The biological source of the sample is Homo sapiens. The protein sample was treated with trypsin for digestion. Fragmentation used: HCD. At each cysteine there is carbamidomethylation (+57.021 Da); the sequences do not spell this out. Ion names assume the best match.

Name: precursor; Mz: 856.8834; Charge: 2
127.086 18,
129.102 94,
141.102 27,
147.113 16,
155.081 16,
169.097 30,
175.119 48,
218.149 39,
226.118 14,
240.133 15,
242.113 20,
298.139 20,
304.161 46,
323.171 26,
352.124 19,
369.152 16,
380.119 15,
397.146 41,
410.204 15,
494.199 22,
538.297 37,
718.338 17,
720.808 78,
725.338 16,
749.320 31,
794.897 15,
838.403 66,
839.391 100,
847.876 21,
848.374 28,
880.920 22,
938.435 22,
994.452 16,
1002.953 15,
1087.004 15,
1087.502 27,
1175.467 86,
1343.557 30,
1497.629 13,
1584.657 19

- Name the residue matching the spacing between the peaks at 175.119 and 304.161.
  The gap equals 129.042 and corresponds to glutamate (E), which has a residue mass of 129.043.

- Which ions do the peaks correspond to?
  1175.467 = y9 | 720.808 = y12++ | 175.119 = y1 | 304.161 = y2 | 538.297 = b6 | 749.320 = y13++ | 1343.557 = y11 | 848.374 = precursor-NH3++ | 323.171 = int. GPPA | 847.876 = precursor-H2O++ | 242.113 = int. SGP | 298.139 = int. APE | 1584.657 = y14 | 1497.629 = y13

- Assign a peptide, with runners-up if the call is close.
  #1 KSGPPAPEEEEEEER (prob. 99%)

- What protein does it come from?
  Sister chromatid cohesion protein PDS5 homolog B (PDS5B, Q9NTI5), residues 1318 to 1332.

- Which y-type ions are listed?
  y1, y2, y9, y11, y12, y13 and y14.